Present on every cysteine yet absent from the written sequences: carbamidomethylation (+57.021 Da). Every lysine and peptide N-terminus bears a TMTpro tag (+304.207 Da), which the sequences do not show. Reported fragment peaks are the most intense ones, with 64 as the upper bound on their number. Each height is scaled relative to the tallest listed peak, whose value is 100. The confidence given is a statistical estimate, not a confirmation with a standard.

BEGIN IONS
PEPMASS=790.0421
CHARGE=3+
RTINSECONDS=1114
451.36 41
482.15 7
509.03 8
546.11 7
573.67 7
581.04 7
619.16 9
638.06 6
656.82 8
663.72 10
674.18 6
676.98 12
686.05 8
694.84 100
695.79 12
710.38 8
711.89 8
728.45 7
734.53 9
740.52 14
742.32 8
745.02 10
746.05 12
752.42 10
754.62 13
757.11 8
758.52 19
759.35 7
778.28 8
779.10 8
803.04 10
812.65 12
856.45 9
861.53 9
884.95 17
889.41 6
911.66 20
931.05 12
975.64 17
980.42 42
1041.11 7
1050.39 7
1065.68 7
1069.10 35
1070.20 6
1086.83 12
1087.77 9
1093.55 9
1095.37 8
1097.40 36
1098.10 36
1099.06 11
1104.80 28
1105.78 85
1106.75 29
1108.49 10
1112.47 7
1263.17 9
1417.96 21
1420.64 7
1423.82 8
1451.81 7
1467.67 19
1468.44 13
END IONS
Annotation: 451.36: y8++, 509.03: y9++, 546.11: y5+, 573.67: y10++, 638.06: y11++, 674.18: y6+, 676.98: b9++, 686.05: y12-H2O++, 694.84: y12++, 728.45: y7-NH3+, 734.53: b10++, 752.42: y13++, 812.65: b11++, 975.64: y17++, 980.42: b6+, 1097.40: b17++, 1467.67: b10+
Plausible peptides:
- NVSMEDNEEDRAQTGVNR (almost certain, 99%)
Mods: only the fixed ones | Calculated monoisotopic mass: 2367.1046 Da | Precursor mass error: -0.0 ppm | Bonds covered: 11 of 17 | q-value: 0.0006 | Stretches of unproven order: V2-E5, T14-N17

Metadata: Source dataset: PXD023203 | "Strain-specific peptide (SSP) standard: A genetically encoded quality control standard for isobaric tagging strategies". The sample was taken from Mus musculus. Sample conditions: material: liver; mixed channels: liver from 8 mouse strains (129S1/SvImJ, A/J, C57BL/6J, CAST/EiJ, NOD/ShiLtJ, NZO/HlLtJ, PWK/PhJ, WSB/EiJ). The sample was digested using trypsin. Instrument used: Orbitrap Eclipse. Fragmentation used: CID. MS2 resolution: low (0.5 m/z tolerance).